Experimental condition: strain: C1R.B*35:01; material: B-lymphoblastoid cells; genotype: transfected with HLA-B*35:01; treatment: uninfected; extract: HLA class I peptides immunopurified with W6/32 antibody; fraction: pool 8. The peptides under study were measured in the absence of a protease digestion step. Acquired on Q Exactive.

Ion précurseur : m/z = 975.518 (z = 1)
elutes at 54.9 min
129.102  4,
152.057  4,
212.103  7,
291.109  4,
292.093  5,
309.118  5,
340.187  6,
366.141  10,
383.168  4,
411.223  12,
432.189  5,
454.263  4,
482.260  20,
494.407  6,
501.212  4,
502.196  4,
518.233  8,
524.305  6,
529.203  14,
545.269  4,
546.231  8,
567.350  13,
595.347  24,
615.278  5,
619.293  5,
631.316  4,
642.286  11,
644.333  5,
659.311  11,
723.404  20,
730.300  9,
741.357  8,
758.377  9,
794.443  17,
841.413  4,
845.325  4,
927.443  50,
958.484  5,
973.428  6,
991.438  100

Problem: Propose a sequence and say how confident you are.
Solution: APLEAIQAY
Probability: 98%

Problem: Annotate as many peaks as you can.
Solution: {"internal PLE": 340.187, "b4": 411.223, "a5": 454.263, "b5": 482.260, "internal PLEAI": 524.305, "a6": 567.350, "b6": 595.347, "b7": 723.404, "b8": 794.443, "parent-NH3": 958.484}

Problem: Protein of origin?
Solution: E3 ubiquitin-protein ligase RNF213 (RNF213, Q63HN8), residues 1954 to 1962.